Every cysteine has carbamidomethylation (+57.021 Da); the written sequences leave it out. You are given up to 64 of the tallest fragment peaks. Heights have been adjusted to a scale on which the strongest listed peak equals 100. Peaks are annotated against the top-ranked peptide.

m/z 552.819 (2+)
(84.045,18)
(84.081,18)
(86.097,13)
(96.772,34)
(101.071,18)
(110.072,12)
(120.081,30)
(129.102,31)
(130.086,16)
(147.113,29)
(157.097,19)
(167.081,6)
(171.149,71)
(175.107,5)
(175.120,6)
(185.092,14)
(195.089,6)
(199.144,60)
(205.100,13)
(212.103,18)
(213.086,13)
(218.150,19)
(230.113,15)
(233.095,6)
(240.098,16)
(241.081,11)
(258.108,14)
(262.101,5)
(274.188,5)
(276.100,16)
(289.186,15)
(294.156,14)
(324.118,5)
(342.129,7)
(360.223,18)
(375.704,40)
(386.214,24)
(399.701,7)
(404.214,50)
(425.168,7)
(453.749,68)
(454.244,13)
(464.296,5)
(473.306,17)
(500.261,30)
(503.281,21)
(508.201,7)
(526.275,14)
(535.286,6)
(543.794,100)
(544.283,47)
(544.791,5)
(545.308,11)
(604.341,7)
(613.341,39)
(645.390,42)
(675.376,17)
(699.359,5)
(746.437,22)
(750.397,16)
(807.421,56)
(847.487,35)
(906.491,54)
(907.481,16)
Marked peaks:
a2+	171.149
y8++	453.749
b2+	199.144
y7+	807.421
y8+	906.491
y7++	404.214
y6++	375.704
y5+	613.341
int. VG-CO	129.102
y4+	500.261
y3+	386.214
y9++	503.281
int. VG	157.097
int. NP	212.103
y6+	750.397
int. VGH	294.156
immonium L/I	86.097
immonium H	110.072
y1+	175.120
int. GH	195.089
Proposed peptides:
1) VVVGHINPNR	very high
Chemical formula: C48H81N17O13 | Calculated monoisotopic mass: 1103.6200 Da | Cleavages seen: 8 of 9 | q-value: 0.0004 | Precursor neutral mass: 1103.623 Da | Order not fixed by the main ion series: P8-N9

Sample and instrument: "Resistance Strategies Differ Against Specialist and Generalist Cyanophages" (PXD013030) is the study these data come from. Experimental condition: organism: Synechococcus; treatment: cyanophage infection. Protease: trypsin. Acquisition details: instrument Q Exactive, fragmentation HCD.